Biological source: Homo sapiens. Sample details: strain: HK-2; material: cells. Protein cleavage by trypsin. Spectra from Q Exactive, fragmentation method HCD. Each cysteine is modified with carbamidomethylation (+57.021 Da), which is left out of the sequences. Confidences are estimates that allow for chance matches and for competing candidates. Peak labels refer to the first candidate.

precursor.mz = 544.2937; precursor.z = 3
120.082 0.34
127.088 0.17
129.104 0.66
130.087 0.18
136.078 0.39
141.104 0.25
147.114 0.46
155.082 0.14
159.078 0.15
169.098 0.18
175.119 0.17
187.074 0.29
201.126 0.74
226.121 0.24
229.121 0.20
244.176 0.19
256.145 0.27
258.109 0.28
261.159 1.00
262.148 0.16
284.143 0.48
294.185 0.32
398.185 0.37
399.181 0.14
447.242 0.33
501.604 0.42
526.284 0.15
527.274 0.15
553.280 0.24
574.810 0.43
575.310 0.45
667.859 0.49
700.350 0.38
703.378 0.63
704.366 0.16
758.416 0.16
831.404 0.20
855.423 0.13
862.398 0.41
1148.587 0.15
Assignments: y1-H2O 129.104, y12 2+ 703.378, y11 2+ 667.859, y1 147.114, y9 2+ 13C 575.310, y9 2+ 574.810, y13 3+ 501.604, imm F 120.082, y2 294.185, b3 226.121, y1-NH3 130.087, y8 2+ 526.284
Call: AGPASVPLRTEEEFK
Certainty: probable, 90%
Other possibilities: none in contention
PTMs: none | Calculated mass: 1629.8362 Da | Precursor mass error: +14.1 ppm | Matched intensity: 38% | Cleavages seen: 7 of 14 | Observed mass: 1629.859 Da